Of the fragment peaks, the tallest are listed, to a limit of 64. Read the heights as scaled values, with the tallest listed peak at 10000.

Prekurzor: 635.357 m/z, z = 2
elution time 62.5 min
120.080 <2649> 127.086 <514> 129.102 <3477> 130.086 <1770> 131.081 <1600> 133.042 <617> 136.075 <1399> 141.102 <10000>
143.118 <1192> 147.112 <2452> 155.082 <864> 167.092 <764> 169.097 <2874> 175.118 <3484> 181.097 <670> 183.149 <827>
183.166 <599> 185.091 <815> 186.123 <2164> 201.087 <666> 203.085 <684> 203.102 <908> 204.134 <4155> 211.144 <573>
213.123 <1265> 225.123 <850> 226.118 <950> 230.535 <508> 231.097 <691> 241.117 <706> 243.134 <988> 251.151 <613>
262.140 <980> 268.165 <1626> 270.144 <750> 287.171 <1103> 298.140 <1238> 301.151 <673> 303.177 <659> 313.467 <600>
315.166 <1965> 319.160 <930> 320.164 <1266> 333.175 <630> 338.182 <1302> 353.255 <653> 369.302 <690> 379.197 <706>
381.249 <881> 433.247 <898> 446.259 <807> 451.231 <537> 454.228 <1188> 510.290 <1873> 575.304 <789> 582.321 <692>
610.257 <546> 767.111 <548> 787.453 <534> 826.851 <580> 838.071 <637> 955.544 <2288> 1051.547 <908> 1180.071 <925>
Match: [+57.0215]-KEPAVLELEGK
Estimated confidence: fair, 80%
Alternative assignments: K[+57.0215]EPAVLELEGK - speculative, 5%
Too few site-determining ions to place the modification firmly.
Protein match: Adenylyl cyclase-associated protein 1 (CAP1, Q01518); Location: 317-327
Identified fragments for the first candidate: 204.134 [y2] | 129.102 [y1-18] | 147.112 [y1] | 955.544 [y9] | 186.123 [b1] | 315.166 [b2] | 510.290 [internal PAVLE] | 130.086 [y1-17] | 268.165 [internal PAV] | 298.140 [b2-17] | 287.171 [a2] | 381.249 [internal PAVL] | 446.259 [y4] | 575.304 [y5] | 582.321 [b5] | 333.175 [y3] | 787.453 [y7]

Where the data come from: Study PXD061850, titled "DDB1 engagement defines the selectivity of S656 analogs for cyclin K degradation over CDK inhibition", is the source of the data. Origin (species): Homo sapiens. Sample conditions: strain: OCI-AML5; material: cells. Digestion: trypsin. Recorded with HCD fragmentation (instrument: Q Exactive HF).